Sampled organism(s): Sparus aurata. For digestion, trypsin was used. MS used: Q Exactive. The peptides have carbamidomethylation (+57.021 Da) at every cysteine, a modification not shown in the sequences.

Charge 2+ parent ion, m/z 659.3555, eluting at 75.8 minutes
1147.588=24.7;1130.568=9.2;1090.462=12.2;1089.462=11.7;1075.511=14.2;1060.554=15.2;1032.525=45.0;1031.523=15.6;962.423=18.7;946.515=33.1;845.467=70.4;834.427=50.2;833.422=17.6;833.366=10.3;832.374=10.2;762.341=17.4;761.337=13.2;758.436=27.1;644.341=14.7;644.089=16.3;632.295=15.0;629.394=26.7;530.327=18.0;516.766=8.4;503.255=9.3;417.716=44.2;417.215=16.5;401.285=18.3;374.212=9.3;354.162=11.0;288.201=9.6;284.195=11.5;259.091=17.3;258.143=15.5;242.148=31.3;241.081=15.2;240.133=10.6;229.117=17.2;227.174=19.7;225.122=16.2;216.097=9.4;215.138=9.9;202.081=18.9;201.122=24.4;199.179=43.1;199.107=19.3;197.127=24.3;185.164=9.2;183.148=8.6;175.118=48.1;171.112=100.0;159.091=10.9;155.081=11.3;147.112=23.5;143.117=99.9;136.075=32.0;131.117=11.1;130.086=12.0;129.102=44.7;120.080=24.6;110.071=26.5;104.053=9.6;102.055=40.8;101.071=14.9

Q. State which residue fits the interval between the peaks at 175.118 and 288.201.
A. Delta = 113.083; match: leucine or isoleucine (L/I) (residue mass 113.084).

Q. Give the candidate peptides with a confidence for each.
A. GLSNTSEVELLR [99%]

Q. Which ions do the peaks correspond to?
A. 102.06 (E immonium); 143.12 (a2); 171.11 (b2); 175.12 (y1); 240.13 (b3-H2O); 258.14 (b3); 288.20 (y2); 401.29 (y3); 530.33 (y4); 629.39 (y5); 758.44 (y6); 845.47 (y7); 946.52 (y8); 1060.55 (y9); 1130.57 (y10-NH3); 1147.59 (y10)

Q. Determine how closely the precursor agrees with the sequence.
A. From the calculated m/z, 659.3541, an error of +2.2 ppm follows.

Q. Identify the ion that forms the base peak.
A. m/z 171.112 represents b2, namely the first 2 residues (GL), charge 1+.